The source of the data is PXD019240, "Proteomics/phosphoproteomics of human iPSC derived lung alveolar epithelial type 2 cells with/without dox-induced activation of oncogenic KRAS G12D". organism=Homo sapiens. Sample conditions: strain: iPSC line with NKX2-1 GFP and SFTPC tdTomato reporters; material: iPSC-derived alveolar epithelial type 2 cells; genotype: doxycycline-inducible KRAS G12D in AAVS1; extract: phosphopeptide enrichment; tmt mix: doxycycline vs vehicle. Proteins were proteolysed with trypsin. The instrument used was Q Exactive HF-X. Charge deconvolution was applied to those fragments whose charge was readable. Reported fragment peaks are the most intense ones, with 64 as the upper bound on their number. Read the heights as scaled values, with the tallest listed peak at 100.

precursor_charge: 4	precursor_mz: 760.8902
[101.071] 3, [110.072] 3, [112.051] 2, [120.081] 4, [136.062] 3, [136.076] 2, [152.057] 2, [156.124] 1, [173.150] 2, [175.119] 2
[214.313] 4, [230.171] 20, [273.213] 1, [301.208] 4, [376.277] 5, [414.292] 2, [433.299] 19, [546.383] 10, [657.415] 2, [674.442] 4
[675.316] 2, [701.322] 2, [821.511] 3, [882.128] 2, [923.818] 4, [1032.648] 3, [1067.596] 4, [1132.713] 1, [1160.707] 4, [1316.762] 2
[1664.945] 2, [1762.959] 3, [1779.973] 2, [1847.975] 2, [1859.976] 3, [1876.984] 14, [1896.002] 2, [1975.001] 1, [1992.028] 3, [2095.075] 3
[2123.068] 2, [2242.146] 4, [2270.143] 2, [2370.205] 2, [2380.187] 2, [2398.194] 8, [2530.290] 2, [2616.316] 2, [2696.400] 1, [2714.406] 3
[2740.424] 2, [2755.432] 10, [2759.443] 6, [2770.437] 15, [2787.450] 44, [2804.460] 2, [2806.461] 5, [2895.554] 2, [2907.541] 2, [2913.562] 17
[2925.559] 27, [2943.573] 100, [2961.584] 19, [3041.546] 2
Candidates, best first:
1. (tmt)-ALSSSK(tmt)QSS(ph)SSRDDNMFQIGK(tmt): long shot, 30%
2. (tmt)-ALSSSK(tmt)QS(ph)SSSRDDNMFQIGK(tmt): long shot, 30%
3. (tmt)-ALSSSK(tmt)QSSSS(ph)RDDNMFQIGK(tmt): long shot, 20%
4. (tmt)-ALSSSK(tmt)QSSS(ph)SRDDNMFQIGK(tmt): long shot, 15%
Positional isomers that this scan does not fully resolve.
Taxon: Homo sapiens; Precursor neutral mass: 3039.532 Da
Ion assignments under the best match:
| m/z | ion |
|---|---|
| 230.171 | cleaved tag |
| 433.299 | y2 |
| 1876.984 | b14-H3PO4 |
| 546.383 | y3 |
| 376.277 | y1 |
| 674.442 | y4 |
| 1160.707 | b7 |
| 120.081 | F immonium |
| 301.208 | b1 |
| 1032.648 | b6 |
| 101.071 | Q immonium |
| 821.511 | y5 |
| 414.292 | b2 |
| 657.415 | y4-NH3 |
| 1316.762 | b9-H3PO4 |
| 1132.713 | a7 |
| 273.213 | a1 |